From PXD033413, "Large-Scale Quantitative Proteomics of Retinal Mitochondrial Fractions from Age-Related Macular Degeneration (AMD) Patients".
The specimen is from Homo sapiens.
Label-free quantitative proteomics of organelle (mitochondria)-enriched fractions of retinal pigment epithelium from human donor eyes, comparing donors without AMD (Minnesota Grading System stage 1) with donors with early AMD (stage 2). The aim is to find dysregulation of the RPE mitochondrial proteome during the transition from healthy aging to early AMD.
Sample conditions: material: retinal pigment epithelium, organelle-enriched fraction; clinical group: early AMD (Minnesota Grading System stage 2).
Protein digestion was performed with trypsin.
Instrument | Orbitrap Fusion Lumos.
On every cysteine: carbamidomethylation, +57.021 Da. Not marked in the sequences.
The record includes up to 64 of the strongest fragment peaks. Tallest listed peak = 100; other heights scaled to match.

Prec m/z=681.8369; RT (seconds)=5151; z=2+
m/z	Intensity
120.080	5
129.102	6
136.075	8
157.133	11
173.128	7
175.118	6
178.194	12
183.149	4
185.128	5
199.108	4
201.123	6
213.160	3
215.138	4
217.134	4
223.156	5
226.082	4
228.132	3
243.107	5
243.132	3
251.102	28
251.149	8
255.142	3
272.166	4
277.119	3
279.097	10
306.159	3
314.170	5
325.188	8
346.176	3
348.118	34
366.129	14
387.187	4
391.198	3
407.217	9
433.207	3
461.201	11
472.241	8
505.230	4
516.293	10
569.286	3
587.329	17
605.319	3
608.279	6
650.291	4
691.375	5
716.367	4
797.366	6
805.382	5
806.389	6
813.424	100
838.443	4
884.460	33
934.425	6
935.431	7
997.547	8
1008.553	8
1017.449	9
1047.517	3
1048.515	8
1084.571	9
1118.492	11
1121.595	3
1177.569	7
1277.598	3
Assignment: DYSLAPEAPFPR (0.99)
Modified residues: none | Calculated monoisotopic mass: 1361.6616 Da | Precursor error: -1.7 ppm | Share of listed intensity explained: 61% | Bonds covered: 8 of 11 | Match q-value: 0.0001 | Species: Homo sapiens | Termini: one end was not made by the enzyme
Peak labels: 120.080 [imm F] | 136.075 [imm Y] | 157.133 [int(LA-CO)] | 173.128 [int(SL-CO)] | 175.118 [y1] | 185.128 [int(LA)] | 201.123 [int(SL)] | 251.102 [a2] | 255.142 [y2-NH3] | 279.097 [b2] | 348.118 [b3-H2O] | 366.129 [b3] | 407.217 [y7++] | 461.201 [b4-H2O] | 516.293 [y4] | 587.329 [y5] | 716.367 [y6] | 813.424 [y7] | 884.460 [y8] | 997.547 [y9] | 1084.571 [y10]